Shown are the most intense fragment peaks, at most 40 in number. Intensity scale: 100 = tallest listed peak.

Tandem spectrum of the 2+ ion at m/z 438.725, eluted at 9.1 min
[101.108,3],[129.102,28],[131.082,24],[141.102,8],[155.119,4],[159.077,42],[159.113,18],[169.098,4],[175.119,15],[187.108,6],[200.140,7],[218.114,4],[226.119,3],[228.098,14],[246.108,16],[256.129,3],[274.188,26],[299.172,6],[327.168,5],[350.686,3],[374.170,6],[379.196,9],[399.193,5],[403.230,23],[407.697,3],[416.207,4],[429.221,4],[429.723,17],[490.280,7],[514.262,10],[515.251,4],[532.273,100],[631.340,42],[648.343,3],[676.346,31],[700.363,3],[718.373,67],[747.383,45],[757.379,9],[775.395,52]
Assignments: 175.119 = y1 +R; 274.188 = y2 +V; 403.230 = y3 +E; 532.273 = y4 +E; 631.340 = y5 +V; 718.373 = y6 +S; 775.395 = y7 +G; 159.077 = b2 +TG; 246.108 = b3 +S; 514.262 = y4-H2O; 515.251 = y4-NH3; 700.363 = y6-H2O; 350.686 = y6-H2O^2; 757.379 = y7-H2O; 379.196 = y7-H2O^2; 228.098 = b3-H2O; 327.168 = b4-H2O; 131.082 = a2; 218.114 = a3; 429.723 = p-H2O^2; 159.113 = int SV-CO; 169.098 = int SV-H2O; 187.108 = int SV
Proposed peptide: TGSVEEVR - 99%
Modified residues: none | Monoisotopic mass: 875.4349 Da | Explained intensity: 75% | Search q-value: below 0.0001 | From protein: Alpha-glucan phosphorylase (Amuc_0235, B2UMC9) | Protein positions: 201-208 | Taxon: Akkermansia muciniphila

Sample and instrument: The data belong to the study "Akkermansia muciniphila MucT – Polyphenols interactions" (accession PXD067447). Origin (species): Akkermansia muciniphila ATCC BAA-835. Sample details: strain: MucT (ATCC BAA-835); material: cells; medium: basal medium; treatment: vehicle control; time: 12 h. The proteins were cleaved with trypsin. These are HCD spectra acquired on Orbitrap Exploris 480.